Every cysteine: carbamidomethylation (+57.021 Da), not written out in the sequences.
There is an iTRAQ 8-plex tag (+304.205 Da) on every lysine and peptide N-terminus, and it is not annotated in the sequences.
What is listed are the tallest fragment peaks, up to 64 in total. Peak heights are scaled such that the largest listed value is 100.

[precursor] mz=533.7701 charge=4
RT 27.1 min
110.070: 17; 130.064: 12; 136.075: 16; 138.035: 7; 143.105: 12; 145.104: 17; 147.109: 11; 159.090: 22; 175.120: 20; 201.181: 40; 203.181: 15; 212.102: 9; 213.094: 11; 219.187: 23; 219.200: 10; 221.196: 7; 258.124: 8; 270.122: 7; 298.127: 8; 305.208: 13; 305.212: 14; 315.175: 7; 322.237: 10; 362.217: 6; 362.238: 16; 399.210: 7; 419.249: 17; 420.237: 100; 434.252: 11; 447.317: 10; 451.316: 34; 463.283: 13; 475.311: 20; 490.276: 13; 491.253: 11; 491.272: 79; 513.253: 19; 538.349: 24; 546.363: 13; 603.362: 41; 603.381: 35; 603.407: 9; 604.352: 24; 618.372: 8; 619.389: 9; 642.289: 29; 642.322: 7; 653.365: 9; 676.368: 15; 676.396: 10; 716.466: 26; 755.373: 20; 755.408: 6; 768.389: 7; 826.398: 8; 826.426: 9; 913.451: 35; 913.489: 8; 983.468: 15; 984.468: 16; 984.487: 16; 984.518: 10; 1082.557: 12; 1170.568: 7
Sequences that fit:
1. DAIAGTEWASAIENSHR	firm
Chemical formula: C84[13C]7H142N27[15N]O31; Monoisotopic mass: 2131.0601 Da; Neutral mass: 2131.051 Da; Residues the ladder does not order: A4-E7, S15-H16
Peak annotations:
420.237 → b_1+
491.272 → b_2+
913.451 → y_8+
642.289 → y_5+
604.352 → b_3+
159.090 → imm(W)
175.120 → y_1+
755.373 → y_6+
513.253 → y_4+
110.070 → imm(H)
984.487 → y_9+
305.212 → tag ion
463.283 → a_2+
826.426 → y_7+
1170.568 → y_10+
399.210 → y_3+

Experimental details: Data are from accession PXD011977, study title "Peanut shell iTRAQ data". Species: Arachis hypogaea. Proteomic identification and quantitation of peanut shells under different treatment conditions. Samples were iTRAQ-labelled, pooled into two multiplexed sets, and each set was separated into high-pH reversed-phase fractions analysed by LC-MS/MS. The sample: run type: fraction series; material: shell; extract: high-pH reversed-phase peptide fraction; itraq channels: mixed treatment conditions. Protease: trypsin. The mass spectrometer used for acquisition was TripleTOF 5600.